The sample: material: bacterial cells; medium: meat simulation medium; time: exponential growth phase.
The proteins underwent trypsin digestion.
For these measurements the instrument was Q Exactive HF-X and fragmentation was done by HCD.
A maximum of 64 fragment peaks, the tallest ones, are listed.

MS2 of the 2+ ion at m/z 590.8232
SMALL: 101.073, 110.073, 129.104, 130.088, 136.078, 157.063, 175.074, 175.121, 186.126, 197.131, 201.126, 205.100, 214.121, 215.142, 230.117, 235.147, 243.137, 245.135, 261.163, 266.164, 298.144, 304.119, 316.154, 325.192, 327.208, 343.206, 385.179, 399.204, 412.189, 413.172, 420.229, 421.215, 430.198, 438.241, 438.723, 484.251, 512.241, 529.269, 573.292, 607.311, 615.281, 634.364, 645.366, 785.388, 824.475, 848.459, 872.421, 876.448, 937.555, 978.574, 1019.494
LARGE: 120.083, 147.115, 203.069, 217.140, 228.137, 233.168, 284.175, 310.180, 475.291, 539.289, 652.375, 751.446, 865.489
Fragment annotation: 101.07 imm. Q | 129.10 y1-H2O | 130.09 y1-NH3 | 136.08 imm. Y | 147.12 y1 | 175.07 a2 | 186.13 int(NV-CO) | 197.13 int(LT-H2O) | 203.07 b2 | 214.12 int(NV) | 215.14 int(LT) | 228.14 int(LN) | 230.12 int(TQ) | 298.14 b3-H2O | 310.18 y2 | 316.15 b3 | 327.21 int(LNV) | 412.19 b4-H2O | 413.17 b4-NH3 | 420.23 y3-H2O | 421.22 y3-NH3 | 430.20 b4 | 438.24 y3 | 512.24 b5-NH3 | 529.27 b5 | 539.29 y4 | 634.36 y5-H2O | 652.38 y5 | 751.45 y6 | 848.46 y7-NH3 | 865.49 y7 | 978.57 y8
Call: SDLNVLTQYK
Confidence: 0.99
Lower-ranked matches: none
Elemental formula: C52H85N13O18
Calculated monoisotopic mass: 1179.6136 Da
Precursor mass error: +15.5 ppm
Explained intensity: 62%
Backbone bonds with an ion: 8 of 9
Neutral mass: 1179.632 Da
Residues whose order the peaks leave open: S1-D2